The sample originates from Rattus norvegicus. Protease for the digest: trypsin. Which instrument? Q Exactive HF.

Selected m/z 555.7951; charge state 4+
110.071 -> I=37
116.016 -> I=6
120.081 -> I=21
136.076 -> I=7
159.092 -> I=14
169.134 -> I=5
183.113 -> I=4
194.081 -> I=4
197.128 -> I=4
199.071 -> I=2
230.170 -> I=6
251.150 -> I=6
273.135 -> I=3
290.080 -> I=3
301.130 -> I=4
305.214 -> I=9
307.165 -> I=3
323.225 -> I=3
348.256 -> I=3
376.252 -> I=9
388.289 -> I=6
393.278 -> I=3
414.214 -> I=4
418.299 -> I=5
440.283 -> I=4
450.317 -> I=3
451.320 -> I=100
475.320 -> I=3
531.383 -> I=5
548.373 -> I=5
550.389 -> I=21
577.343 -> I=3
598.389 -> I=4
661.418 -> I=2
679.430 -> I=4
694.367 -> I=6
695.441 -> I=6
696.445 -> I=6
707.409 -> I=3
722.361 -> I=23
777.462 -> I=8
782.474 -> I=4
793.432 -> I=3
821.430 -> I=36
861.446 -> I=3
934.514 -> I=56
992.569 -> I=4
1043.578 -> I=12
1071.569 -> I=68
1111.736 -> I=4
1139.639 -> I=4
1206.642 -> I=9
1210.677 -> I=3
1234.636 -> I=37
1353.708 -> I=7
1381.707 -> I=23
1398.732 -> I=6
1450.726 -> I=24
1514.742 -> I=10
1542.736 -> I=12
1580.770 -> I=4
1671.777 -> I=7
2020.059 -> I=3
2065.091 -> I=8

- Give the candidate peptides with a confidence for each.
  {"[TMTpro]-AC[Carbamidomethyl]WVLHYFC[Carbamidomethyl]EVK[TMTpro]": "99%"}

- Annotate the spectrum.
  110.071,immonium H
120.081,immonium F
136.076,immonium Y
159.092,immonium W
251.150,int. LH
273.135,int. HY-CO
290.080,int. C[Carbamidomethyl]E
301.130,int. HY
305.214,tag ion
348.256,a(1)
376.252,b(1)
414.214,int. LHY
451.320,y(1)
550.389,y(2)
661.418,y(3)-H2O
679.430,y(3)
694.367,a(3)
722.361,b(3)
793.432,a(4)
821.430,b(4)
934.514,b(5)
1043.578,a(6)
1071.569,b(6)
1206.642,a(7)
1234.636,b(7)
1353.708,a(8)
1381.707,b(8)

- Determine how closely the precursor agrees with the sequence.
  Computed m/z 555.7952, giving -0.2 ppm error.

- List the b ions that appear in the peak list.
  b1, b3, b4, b5, b6, b7 and b8.

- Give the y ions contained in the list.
  y1, y2 and y3.